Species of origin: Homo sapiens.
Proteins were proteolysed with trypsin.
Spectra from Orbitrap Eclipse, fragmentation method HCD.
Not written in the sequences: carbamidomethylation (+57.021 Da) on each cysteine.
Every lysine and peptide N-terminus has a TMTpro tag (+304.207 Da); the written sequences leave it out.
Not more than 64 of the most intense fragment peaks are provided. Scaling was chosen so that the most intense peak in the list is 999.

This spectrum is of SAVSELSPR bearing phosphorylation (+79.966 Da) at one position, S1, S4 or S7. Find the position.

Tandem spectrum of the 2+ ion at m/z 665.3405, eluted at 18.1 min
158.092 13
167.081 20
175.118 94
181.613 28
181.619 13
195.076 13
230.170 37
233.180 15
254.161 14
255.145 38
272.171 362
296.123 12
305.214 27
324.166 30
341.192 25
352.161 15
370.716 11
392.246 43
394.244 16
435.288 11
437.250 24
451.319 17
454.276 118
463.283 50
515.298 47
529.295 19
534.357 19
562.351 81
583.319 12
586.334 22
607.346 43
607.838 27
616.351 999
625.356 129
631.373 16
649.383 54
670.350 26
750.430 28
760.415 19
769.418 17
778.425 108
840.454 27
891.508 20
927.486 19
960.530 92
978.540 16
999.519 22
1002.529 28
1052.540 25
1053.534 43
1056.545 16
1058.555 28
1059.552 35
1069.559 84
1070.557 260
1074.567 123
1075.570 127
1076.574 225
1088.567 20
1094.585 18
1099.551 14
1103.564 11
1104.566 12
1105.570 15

b4 at 649.383, b5 at 778.425 and b6 at 891.508: consistent with S7, not with S4. ion(s): b3 at 562.351, b4 at 649.383 and b5 at 778.425 | fits: S7 | does not fit: S1. The site is S7: SAVSELS(ph)PR.

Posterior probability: 0.99
Ions assigned: 158.092 = y1-NH3 | 175.118 = y1 | 254.161 = y2-H2O | 255.145 = y2-NH3 | 272.171 = y2 | 305.214 = intact tag | 341.192 = y3-H3PO4 | 392.246 = b1 | 435.288 = a2 | 454.276 = y4-H3PO4 | 463.283 = b2 | 534.357 = a3 | 562.351 = b3 | 583.319 = y5-H3PO4 | 616.351 = precursor-H3PO4²⁺ | 631.373 = b4-H2O | 649.383 = b4 | 670.350 = y6-H3PO4 | 750.430 = a5 | 760.415 = b5-H2O | 769.418 = y7-H3PO4 | 778.425 = b5 | 840.454 = y8-H3PO4 | 891.508 = b6 | 960.530 = b7-H3PO4